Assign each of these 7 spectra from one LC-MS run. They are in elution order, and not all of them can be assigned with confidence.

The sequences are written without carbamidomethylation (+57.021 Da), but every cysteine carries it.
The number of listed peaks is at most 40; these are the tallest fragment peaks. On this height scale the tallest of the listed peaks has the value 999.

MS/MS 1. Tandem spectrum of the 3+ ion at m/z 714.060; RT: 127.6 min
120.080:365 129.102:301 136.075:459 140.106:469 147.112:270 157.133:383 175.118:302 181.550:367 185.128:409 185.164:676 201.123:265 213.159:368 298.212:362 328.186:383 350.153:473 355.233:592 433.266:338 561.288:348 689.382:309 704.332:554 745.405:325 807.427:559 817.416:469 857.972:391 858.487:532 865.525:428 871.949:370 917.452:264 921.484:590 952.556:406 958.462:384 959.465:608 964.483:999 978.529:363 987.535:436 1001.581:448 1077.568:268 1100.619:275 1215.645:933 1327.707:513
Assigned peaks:
| m/z | ion |
|---|---|
| 959.465 | b9 |
| 355.233 | y6-NH3 2+ |
| 857.972 | y15 2+ |
| 978.529 | y17 2+ |
| 129.102 | y1-H2O |
| 147.112 | y1 |
Best hit: SPQISMSDIDLNLKGPK[+56.0262]IK
How sure: 30%
Runners-up: SPQISMSDIDLNLK[+56.0262]GPKIK - 5%
The doubt is over which residue is modified.
Neutral mass: 2139.158 Da

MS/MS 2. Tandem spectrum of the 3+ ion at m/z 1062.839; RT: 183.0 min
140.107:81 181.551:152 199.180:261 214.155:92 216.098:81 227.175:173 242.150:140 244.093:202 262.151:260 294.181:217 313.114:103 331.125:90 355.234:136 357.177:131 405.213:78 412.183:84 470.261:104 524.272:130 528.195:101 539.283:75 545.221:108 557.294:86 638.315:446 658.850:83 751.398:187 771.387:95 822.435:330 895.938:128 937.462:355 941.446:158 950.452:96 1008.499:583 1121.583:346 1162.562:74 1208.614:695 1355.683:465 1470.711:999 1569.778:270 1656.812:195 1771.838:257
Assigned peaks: nothing assigned
Best hit: no confident match
Neutral mass: 3185.495 Da

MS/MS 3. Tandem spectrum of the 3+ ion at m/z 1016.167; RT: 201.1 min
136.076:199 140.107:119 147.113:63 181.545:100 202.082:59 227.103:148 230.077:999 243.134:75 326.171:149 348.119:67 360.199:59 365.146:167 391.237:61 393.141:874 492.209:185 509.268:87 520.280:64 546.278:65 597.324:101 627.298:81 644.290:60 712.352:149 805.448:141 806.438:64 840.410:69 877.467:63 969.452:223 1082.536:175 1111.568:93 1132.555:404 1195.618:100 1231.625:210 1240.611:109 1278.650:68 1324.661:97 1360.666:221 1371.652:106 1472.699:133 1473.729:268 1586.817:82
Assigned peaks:
| m/z | ion |
|---|---|
| 230.077 | b2 |
| 393.141 | b3 |
| 1132.555 | y9 |
| 1360.666 | y11 |
| 1231.625 | y10 |
| 136.076 | imm. Y |
| 492.209 | b4 |
| 365.146 | a3 |
| 326.171 | int. VPE |
| 227.103 | int. PE |
| 805.448 | y6 |
| 597.324 | int. PEVSAL |
| 509.268 | y8 2+ |
| 627.298 | int. PDTK[+56.0262]E |
| 243.134 | int. EI |
| 520.280 | y4 |
| 147.113 | y1 |
| 391.237 | y3 |
| 202.082 | a2 |
Best hit: DNYVPEVSALDQEIIEVDPDTK[+56.0262]EMLK
How sure: 85%
PTMs: propionylation on K22; Backbone bonds with an ion: 11 of 25; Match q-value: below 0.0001; From protein: Small ribosomal subunit protein eS17 (RPS17, P08708); Protein's organism: Homo sapiens; Neutral mass: 3045.479 Da; Order not fixed by the main ion series: D1-N2, P5-I15, P19-D20, T21-K22, M24-L25

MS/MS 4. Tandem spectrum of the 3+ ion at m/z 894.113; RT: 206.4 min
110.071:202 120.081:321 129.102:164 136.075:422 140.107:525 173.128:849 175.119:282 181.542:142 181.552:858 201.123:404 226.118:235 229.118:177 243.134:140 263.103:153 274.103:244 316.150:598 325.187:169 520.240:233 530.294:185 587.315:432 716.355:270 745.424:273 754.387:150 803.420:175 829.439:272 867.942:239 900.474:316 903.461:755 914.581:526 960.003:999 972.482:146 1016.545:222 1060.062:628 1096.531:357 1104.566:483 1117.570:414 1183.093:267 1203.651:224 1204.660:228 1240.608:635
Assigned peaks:
| m/z | ion |
|---|---|
| 960.003 | y16 2+ |
| 173.128 | a2 |
| 903.461 | y15 2+ |
| 1240.608 | y21 2+ |
| 1060.062 | y18 2+ |
| 316.150 | b3 |
| 136.075 | imm. Y |
| 1117.570 | y19 2+ |
| 201.123 | b2 |
| 175.119 | y1 |
| 1183.093 | y20 2+ |
| 867.942 | y14 2+ |
| 1016.545 | y17 2+ |
| 229.118 | int. LD |
| 803.420 | y13 2+ |
Best hit: SLDMDSIIAEVK[+56.0262]AQYEDIANRSR
How sure: 30%
Neutral mass: 2679.317 Da

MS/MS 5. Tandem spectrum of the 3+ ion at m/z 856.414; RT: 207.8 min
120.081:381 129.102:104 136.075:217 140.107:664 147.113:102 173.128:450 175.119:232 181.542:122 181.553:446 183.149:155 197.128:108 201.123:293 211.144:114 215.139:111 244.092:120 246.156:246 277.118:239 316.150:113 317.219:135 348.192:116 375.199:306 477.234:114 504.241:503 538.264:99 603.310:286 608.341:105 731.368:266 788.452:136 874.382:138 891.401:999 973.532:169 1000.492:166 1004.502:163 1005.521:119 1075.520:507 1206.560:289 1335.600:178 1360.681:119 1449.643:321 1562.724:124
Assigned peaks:
| m/z | ion |
|---|---|
| 891.401 | y7 |
| 1075.520 | y8 |
| 504.241 | y4 |
| 173.128 | a2 |
| 120.081 | imm. F |
| 1449.643 | y11 |
| 375.199 | y3 |
| 201.123 | b2 |
| 1206.560 | y9 |
| 603.310 | y5 |
| 731.368 | y6 |
| 246.156 | y2 |
| 277.118 | int. FE |
| 175.119 | y1 |
| 1335.600 | y10 |
| 1004.502 | b9 |
| 1562.724 | y12 |
| 244.092 | int. NE |
| 1360.681 | b12 |
| 348.192 | b3 |
| 477.234 | b4 |
| 538.264 | y8 2+ |
Best hit: SLFEASQQLLNEMK[+56.0262]CQVEEAR isolated at M+1
How sure: 90%
PTMs: propionylation on K14; Backbone bonds with an ion: 15 of 20; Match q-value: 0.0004; From protein: Structural maintenance of chromosomes flexible hinge domain-containing protein 1 (SMCHD1, A6NHR9); Protein's organism: Homo sapiens; Neutral mass: 2566.220 Da (M+1 peak); Order not fixed by the main ion series: S1-L2, A5-L9

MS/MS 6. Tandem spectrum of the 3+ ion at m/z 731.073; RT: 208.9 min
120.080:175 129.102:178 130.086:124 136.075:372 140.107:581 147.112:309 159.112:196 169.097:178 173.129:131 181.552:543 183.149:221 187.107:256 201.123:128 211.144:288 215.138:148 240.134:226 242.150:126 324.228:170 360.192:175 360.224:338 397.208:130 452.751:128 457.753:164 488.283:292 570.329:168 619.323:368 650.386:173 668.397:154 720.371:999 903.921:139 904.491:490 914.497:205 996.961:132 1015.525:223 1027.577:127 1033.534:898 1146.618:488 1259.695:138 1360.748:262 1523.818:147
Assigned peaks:
| m/z | ion |
|---|---|
| 720.371 | y6 |
| 1033.534 | y8 |
| 904.491 | y7 |
| 1146.618 | y9 |
| 136.075 | imm. Y |
| 619.323 | y5 |
| 360.224 | y3 |
| 147.112 | y1 |
| 488.283 | y4 |
| 211.144 | int. PL |
| 1360.748 | y11 |
| 187.107 | b2 |
| 240.134 | b3-H2O |
| 1015.525 | y8-H2O |
| 183.149 | int. PL-CO |
| 914.497 | b9-H2O |
| 159.112 | a2 |
| 129.102 | y1-H2O |
| 169.097 | b2-H2O |
| 650.386 | b7-H2O |
| 324.228 | int. PLL |
| 668.397 | b7 |
| 215.138 | int. TL |
| 1523.818 | y12 |
| 1259.695 | y10 |
| 452.751 | y7 2+ |
| 1027.577 | b10-H2O |
| 130.086 | y1-NH3 |
Best hit: VSASPLLYTLIEK[+56.0262]TMQNVK
How sure: 90%
PTMs: propionylation on K13; Backbone bonds with an ion: 12 of 18; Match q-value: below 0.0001; From protein: Transferrin receptor protein 1 (TFRC, P02786); Protein's organism: Homo sapiens; Neutral mass: 2190.197 Da; Order not fixed by the main ion series: V1-S2, A3-L7, N17-V18

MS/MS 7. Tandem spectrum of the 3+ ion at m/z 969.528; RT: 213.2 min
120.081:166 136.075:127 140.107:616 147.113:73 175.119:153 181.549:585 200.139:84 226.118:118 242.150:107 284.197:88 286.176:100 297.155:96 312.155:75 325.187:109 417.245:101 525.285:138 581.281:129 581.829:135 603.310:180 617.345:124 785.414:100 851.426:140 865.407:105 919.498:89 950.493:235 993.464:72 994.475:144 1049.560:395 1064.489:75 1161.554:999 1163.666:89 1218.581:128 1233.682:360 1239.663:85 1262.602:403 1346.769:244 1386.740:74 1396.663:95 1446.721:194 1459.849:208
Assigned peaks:
| m/z | ion |
|---|---|
| 1161.554 | y10 |
| 1262.602 | y11 |
| 1049.560 | b10 |
| 1233.682 | b12 |
| 1346.769 | b13 |
| 950.493 | b9 |
| 1459.849 | b14 |
| 1446.721 | y12 |
| 603.310 | y5 |
| 120.081 | imm. F |
| 175.119 | y1 |
| 994.475 | y8 isotope |
| 851.426 | b8 |
| 525.285 | b10 2+ |
| 581.829 | b11 2+ |
| 581.281 | y10 2+ |
| 617.345 | b12 2+ |
| 325.187 | b4-H2O |
| 865.407 | y7 |
| 417.245 | y3 |
| 286.176 | b3 |
| 297.155 | int. PAQ |
| 284.197 | int. VLA |
| 993.464 | y8 |
Best hit: ALTGHLEEVVLALLK[+56.0262]TPAQFDADELR isolated at M+1
How sure: 90%
PTMs: propionylation on K15; Backbone bonds with an ion: 15 of 25; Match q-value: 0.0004; From protein: Annexin A1 (ANXA1, P04083); Protein's organism: Homo sapiens; Neutral mass: 2905.562 Da (M+1 peak); Order not fixed by the main ion series: A1-T3, G4-E8, P17-A18, F20-D21, A22-D23, E24-L25

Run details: The study covers Escherichia coli and Homo sapiens. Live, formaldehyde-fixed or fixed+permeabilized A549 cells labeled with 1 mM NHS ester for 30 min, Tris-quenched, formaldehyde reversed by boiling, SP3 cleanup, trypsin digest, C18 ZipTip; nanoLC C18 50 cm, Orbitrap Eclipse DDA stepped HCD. Conditions of this sample: strain: A549; material: cells; treatment: 4% formaldehyde fixation; dose: 1 mM labeling reagent; time: 30 min labeling; medium: Ham's F-12K with 10% FBS. Proteins were cut into peptides with trypsin. Recorded with HCD fragmentation (instrument: Orbitrap Eclipse).